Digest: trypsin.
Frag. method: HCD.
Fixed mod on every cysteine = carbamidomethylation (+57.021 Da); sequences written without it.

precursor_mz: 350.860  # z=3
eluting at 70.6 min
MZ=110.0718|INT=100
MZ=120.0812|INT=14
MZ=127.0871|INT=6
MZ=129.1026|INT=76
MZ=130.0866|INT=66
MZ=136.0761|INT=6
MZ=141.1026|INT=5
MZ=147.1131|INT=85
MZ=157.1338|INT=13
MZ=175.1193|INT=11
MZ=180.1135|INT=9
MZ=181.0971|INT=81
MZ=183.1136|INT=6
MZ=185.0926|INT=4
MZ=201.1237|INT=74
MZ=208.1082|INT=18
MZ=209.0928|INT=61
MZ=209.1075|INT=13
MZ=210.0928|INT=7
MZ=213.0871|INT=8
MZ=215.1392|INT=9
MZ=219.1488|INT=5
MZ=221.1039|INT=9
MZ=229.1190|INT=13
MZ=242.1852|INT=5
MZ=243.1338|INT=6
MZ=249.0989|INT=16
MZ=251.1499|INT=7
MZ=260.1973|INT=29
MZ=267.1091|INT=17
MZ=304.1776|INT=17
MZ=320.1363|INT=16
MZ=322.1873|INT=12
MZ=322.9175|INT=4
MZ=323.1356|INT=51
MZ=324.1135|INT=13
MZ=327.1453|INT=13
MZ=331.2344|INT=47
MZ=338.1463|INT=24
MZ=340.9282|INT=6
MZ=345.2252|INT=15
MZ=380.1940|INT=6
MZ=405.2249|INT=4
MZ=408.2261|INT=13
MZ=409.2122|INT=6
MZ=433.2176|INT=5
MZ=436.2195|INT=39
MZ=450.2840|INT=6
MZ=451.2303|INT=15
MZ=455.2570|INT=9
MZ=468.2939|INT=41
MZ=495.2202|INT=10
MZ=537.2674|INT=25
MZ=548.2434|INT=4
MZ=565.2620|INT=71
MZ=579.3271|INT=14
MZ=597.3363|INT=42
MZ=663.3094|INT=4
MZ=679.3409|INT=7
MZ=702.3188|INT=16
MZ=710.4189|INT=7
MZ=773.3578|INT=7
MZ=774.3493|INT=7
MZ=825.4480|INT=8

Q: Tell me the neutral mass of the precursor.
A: Neutral mass = 3 × (m/z − 1.00728) = 1049.558 Da.

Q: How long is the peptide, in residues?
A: 9 amino acid residues.

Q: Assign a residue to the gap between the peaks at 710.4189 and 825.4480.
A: Here the gap is 115.0291, a match for aspartate (D) with its residue mass of 115.0269.

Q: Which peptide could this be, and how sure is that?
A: QPDLEHALK (confidence 0.99)

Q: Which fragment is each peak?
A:
  110.0718 immonium H
  129.1026 y1-H2O
  130.0866 y1-NH3
  147.1131 y1
  185.0926 int PD-CO
  201.1237 int DL-CO
  208.1082 b2-H2O
  209.0928 b2-NH3
  213.0871 int PD
  215.1392 int LE-CO
  229.1190 int DL
  242.1852 y2-H2O
  243.1338 int LE
  249.0989 int EH-H2O
  260.1973 y2
  267.1091 int EH
  320.1363 int EHA-H2O
  322.1873 int HAL
  323.1356 b3-H2O
  331.2344 y3
  338.1463 int EHA
  380.1940 int LEH
  436.2195 b4-H2O
  450.2840 y4-H2O
  451.2303 int LEHA
  468.2939 y4
  495.2202 int DLEH
  565.2620 b5-H2O
  579.3271 y5-H2O
  597.3363 y5
  663.3094 int PDLEHA
  702.3188 b6-H2O
  710.4189 y6
  773.3578 b7-H2O
  774.3493 b7-NH3
  825.4480 y7